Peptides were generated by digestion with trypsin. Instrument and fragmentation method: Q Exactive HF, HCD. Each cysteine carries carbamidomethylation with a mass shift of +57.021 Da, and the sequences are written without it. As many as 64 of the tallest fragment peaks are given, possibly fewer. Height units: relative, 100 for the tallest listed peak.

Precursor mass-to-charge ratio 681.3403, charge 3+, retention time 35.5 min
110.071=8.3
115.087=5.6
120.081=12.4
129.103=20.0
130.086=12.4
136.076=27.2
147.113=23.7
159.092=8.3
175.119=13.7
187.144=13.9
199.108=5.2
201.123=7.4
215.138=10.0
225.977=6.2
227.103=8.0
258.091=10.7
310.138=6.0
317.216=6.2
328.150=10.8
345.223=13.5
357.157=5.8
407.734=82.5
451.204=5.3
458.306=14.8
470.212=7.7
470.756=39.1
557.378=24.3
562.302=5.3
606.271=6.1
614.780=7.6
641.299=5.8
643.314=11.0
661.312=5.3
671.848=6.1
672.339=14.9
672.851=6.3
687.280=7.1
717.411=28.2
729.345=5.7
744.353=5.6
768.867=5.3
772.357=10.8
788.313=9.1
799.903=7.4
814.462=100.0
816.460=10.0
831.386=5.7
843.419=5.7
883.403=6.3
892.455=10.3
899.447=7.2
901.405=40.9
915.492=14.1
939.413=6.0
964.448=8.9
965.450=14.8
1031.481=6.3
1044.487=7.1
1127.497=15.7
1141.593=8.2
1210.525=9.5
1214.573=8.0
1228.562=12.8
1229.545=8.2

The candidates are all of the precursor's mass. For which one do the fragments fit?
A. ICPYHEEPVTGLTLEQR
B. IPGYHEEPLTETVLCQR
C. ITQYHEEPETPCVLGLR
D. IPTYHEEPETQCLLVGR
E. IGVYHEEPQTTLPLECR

It is C, ITQYHEEPETPCVLGLR.

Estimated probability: 0.99
What each peak is: y(1) = 175.119 | y(3) = 345.223 | y(4) = 458.306 | y(5) = 557.378 | y(6) = 717.411 | y(7) = 814.462 | y(7)^2 = 407.734 | y(8) = 915.492 | y(10) = 1141.593 | y(13)^2 = 768.867 | b(2) = 215.138 | b(5) = 643.314 | b(6) = 772.357 | b(7) = 901.405 | b(7)^2 = 451.204 | b(9) = 1127.497 | b(10) = 1228.562 | b(10)^2 = 614.780 | y(10)-H2O^2 = 562.302 | b(7)-H2O = 883.403 | b(10)-H2O = 1210.525 | b(10)-NH3^2 = 606.271 | a(2) = 187.144 | TP internal = 199.108 | EP internal = 227.103 | PC internal = 258.091 | PET-H2O internal = 310.138 | PET internal = 328.150 | PCV internal = 357.157 | Imm-H = 110.071 | Imm-Y = 136.076